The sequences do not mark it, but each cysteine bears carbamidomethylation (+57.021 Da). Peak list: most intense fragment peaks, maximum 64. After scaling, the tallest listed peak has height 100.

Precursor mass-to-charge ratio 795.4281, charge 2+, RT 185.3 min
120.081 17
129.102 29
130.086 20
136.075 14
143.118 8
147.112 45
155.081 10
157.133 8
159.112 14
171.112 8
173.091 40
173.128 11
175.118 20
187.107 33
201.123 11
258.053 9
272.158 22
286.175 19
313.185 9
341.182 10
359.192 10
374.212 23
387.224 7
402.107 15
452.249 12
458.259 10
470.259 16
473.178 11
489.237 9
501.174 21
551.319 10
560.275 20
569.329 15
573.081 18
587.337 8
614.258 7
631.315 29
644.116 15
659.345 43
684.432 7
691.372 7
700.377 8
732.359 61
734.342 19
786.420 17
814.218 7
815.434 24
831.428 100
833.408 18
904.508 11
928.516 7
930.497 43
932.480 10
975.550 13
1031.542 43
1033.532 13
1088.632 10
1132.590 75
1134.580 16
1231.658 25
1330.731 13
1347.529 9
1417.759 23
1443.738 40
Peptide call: (ac)-KSTVTTVIASADAAGR
Confidence in the match: 0.60
Next best: K(ac)STVTTVIASADAAGR, 0.35
Measured neutral mass: 1588.842 Da
Ion assignments under the best match: y1 (175.118), y4 (374.212), y5 (489.237), y6 (560.275), y9 (831.428), y10 (930.497), y11 (1031.542), y12 (1132.590), y13 (1231.658), b1 (171.112), b3 (359.192), b4 (458.259), b3-H2O (341.182), a1 (143.118), precursor-H2O^2+ (786.420), internal-IAS (272.158)

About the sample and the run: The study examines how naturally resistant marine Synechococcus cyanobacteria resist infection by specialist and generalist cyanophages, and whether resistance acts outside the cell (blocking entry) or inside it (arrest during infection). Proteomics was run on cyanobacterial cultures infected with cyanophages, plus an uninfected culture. Sample details: organism: Synechococcus; treatment: cyanophage infection. Proteins were proteolysed with trypsin. Spectra from Q Exactive, fragmentation method HCD.